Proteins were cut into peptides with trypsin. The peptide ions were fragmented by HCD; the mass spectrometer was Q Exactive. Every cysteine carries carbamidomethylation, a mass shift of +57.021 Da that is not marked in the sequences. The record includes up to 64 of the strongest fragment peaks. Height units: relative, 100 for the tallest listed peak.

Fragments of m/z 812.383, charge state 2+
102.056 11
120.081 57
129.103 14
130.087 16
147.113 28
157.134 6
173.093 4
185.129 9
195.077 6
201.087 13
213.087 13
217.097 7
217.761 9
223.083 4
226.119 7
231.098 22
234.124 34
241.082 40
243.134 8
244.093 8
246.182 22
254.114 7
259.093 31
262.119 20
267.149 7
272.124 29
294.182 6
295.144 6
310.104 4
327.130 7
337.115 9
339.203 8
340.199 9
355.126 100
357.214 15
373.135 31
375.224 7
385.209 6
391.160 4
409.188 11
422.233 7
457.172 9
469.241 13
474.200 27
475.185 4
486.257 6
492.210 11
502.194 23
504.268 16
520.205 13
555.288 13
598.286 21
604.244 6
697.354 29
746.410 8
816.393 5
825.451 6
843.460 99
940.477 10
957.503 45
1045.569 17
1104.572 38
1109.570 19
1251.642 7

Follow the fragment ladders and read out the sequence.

Converting the precursor at m/z 812.383 (2+) to neutral mass gives 1622.751 Da.

y ladder from the C-terminus, baseline water + proton = 19.018:
y1 147.113: +128.095 = K
y2 246.182: +99.069 = V
y3 375.224: +129.042 = E
y4 504.268: +129.044 = E
y ion 746.410: +242.142 = a gap that may be E + L/I, or K + N (this step gives no order)
y ion 843.460: +97.050 = P
y ion 957.503: +114.043 = N
y ion 1104.572: +147.069 = F
y ion 1251.642: +147.070 = F
Gap between the last y ion and the whole peptide (MH+): 372.12 = a gap, left open

b ladder, starting at 1.007 for a proton, read from the N-terminus:
b2 259.093: +258.086 = perhaps E + E
b3 373.135: +114.042 = N
b4 520.205: +147.070 = F

Putting the steps together: <258.086>NFFNP<242.142>EEVK. This is not a full sequence.

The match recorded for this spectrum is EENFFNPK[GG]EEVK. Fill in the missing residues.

258.086: EE, 258.085 by calculation
242.142: K[GG], 242.138 by calculation
Peptide mass: 1622.758 Da (calculated).

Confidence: 90%
Peak labels: a(1)+ = 102.056, imm F = 120.081, y(1)-H2O+ = 129.103, y(1)-NH3+ = 130.087, y(1)+ = 147.113, a(2)+ = 231.098, internal NF-CO = 234.124, b(2)-H2O+ = 241.082, internal EN = 244.093, y(2)+ = 246.182, b(2)+ = 259.093, internal NF = 262.119, internal FF-CO = 267.149, internal FF = 295.144, internal PK[GG] = 340.199, b(3)-H2O+ = 355.126, y(3)-H2O+ = 357.214, b(3)+ = 373.135, y(3)+ = 375.224, internal ENF = 391.160, internal NFF = 409.188, y(6)++ = 422.233, internal PK[GG]E = 469.241, y(4)-H2O+ = 486.257, a(4)+ = 492.210, b(4)-H2O+ = 502.194, y(4)+ = 504.268, b(4)+ = 520.205, internal PK[GG]EE = 598.286, internal PK[GG]EEV = 697.354, y(5)+ = 746.410, y(6)-H2O+ = 825.451, y(6)+ = 843.460, y(7)-NH3+ = 940.477, y(7)+ = 957.503, y(8)+ = 1104.572, y(9)+ = 1251.642